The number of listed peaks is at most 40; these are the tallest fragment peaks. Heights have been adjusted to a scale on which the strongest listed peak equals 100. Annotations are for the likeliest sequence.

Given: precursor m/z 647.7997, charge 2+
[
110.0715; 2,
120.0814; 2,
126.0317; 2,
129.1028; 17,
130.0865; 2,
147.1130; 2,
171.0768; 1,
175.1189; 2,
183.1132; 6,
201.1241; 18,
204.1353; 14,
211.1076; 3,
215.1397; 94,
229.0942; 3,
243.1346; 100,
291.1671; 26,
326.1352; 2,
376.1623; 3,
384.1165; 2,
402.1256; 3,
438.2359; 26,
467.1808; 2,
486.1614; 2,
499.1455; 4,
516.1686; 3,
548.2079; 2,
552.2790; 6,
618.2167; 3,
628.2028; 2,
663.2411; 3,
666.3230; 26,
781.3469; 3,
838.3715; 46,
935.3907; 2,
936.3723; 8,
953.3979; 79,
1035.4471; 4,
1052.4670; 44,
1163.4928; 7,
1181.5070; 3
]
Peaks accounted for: 147.1130 is y1; 204.1353 is y2; 291.1671 is y3; 438.2359 is y4; 552.2790 is y5; 666.3230 is y6; 781.3469 is y7; 838.3715 is y8; 953.3979 is y9; 1052.4670 is y10; 1181.5070 is y11; 243.1346 is b2; 129.1028 is y1-H2O; 130.0865 is y1-NH3; 935.3907 is y9-H2O; 936.3723 is y9-NH3; 1035.4471 is y10-NH3; 1163.4928 is y11-H2O; 215.1397 is a2; 229.0942 is internal NN; 376.1623 is internal NNF; 402.1256 is internal DGDN; 120.0814 is F immonium
Proposed peptides:
#1 IEVDGDNNFSGK (confidence 99%)
Calculated monoisotopic mass: 1293.5837 Da | Mass error: +0.9 ppm | Explained intensity: 90% | Backbone bonds with an ion: 11 of 11 | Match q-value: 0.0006 | Order not shown by the fragments: none

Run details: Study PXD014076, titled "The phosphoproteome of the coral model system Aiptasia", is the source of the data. Sampled organism(s): Exaiptasia diaphana. The sample: material: whole anemones; extract: TiO2 phosphopeptide enrichment after high pH fractionation. Proteolytic enzyme: trypsin. Where isotope peaks gave a fragment's charge, it was converted to its singly charged m/z.